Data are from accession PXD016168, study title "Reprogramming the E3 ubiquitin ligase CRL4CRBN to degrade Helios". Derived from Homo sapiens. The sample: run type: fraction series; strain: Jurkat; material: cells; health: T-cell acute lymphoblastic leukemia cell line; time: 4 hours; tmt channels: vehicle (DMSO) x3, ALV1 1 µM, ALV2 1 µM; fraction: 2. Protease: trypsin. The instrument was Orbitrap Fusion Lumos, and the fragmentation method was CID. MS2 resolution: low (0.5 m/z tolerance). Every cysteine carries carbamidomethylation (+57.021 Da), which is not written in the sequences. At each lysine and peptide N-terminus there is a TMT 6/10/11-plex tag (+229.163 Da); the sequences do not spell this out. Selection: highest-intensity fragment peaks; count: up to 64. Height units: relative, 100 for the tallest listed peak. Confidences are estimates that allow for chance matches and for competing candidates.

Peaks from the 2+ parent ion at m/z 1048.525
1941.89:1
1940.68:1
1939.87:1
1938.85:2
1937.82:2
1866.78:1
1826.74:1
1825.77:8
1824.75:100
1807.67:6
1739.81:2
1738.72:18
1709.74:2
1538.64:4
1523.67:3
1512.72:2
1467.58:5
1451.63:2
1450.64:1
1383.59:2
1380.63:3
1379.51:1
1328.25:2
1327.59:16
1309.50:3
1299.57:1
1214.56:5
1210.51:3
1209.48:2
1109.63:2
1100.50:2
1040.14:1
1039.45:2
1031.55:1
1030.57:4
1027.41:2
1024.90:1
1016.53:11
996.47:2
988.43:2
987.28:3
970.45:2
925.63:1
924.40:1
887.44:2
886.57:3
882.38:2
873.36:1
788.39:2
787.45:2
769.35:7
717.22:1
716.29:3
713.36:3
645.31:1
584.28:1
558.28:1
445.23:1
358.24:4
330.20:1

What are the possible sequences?
- QPEECNLNLPVWDPR	0.99

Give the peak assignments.
330.20 a1+, 358.24 b1+, 584.28 b3+, 713.36 b4+, 769.35 y6+, 873.36 b5+, 987.28 b6+, 988.43 b6+ isotope, 1039.45 parent-H2O++, 1100.50 b7+, 1109.63 y9+, 1214.56 b8+, 1309.50 b9-H2O+, 1327.59 b9+, 1383.59 y11+, 1523.67 b11+, 1709.74 b12+, 1738.72 y14+, 1739.81 y14+ isotope, 1807.67 b13-NH3+, 1824.75 b13+, 1825.77 b13+ isotope

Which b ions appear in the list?
b1, b3, b4, b5, b6, b7, b8, b9, b11, b12 and b13.

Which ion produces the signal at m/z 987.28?
The ion b6+ accounts for m/z 987.28: the first 6 residues (QPEECN), charge 1+.